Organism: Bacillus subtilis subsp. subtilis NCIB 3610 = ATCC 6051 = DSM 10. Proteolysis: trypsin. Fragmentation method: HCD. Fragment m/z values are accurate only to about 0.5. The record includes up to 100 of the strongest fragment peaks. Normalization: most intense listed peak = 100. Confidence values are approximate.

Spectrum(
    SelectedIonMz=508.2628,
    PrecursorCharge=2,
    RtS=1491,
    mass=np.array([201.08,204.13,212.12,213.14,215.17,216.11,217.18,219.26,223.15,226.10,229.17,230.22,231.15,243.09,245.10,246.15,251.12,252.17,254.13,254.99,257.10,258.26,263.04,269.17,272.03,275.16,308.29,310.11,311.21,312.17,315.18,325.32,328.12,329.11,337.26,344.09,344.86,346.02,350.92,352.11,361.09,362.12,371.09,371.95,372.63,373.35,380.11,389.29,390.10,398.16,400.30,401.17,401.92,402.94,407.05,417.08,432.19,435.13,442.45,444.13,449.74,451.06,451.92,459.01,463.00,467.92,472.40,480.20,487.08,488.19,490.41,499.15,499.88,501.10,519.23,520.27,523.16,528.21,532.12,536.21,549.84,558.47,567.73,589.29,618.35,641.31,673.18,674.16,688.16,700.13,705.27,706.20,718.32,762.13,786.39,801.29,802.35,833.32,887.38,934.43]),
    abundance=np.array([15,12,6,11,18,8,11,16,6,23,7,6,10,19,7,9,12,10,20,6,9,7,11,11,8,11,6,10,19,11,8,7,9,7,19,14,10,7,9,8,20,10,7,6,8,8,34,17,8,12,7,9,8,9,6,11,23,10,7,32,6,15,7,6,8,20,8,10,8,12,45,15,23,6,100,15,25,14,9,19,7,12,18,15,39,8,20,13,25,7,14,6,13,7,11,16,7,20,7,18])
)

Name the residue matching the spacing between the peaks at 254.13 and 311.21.
gap=57.08; residue=glycine (G); residue mass=57.02

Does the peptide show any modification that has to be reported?
Yes, as follows: cyclisation to pyroglutamate on the N-terminus.

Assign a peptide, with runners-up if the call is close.
[-17.0265]-QAAGSVSASVR
Probability: 99%
Could also be: n/a

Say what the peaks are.
361.09 [y_3]; 432.19 [y_4]; 519.23 [y_5]; 618.35 [y_6]; 705.27 [y_7]; 833.32 [y_9]; 254.13 [b_3]; 311.21 [b_4]; 398.16 [b_5]; 257.10 [y_2-NH3]; 887.38 [y_10-NH3]; 380.11 [b_5-H2O]; 480.20 [b_6-NH3]; 226.10 [a_3]; 499.15 [precursor-H2O++]; 520.27 [y_5 iso1]; 706.20 [y_7 iso1]

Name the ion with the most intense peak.
m/z: 519.23 | Ion: y_5 | Description: the last 5 residues (SASVR), charge 1+

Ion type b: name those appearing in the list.
b3, b4 and b5.